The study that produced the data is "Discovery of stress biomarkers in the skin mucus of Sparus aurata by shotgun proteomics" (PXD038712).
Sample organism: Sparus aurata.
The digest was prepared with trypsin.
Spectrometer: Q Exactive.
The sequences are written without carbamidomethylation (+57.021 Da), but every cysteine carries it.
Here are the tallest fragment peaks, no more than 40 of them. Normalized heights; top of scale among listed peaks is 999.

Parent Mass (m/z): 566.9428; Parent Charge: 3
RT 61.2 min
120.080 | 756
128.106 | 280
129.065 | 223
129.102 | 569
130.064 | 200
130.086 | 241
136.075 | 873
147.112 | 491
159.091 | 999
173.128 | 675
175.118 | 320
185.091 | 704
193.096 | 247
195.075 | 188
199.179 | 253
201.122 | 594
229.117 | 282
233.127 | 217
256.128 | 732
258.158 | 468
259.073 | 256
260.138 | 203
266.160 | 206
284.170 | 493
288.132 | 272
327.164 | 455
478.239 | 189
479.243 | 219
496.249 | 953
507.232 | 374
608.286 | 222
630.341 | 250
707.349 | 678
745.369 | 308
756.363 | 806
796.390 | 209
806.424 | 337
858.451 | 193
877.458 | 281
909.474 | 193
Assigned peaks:
| m/z | ion |
|---|---|
| 147.11 | y_1 |
| 284.17 | y_2 |
| 496.25 | y_4 |
| 756.36 | y_6 |
| 507.23 | y_8++ |
| 201.12 | b_2 |
| 129.10 | y_1-H2O |
| 130.09 | y_1-NH3 |
| 266.16 | y_2-H2O |
| 478.24 | y_4-H2O |
| 173.13 | a_2 |
| 229.12 | VE internal |
| 260.14 | TW-CO internal |
| 288.13 | TW internal |
| 136.08 | immonium Y |
| 159.09 | immonium W |
Rank 1: VTWVEAEQPYPDHK (fairly confident)
Modifications: none; Elemental formula: C78H111N19O24; From protein: NACHT, LRR and PYD domains-containing protein 5-like (LOC115590254, A0A671TP04); Protein's organism: Sparus aurata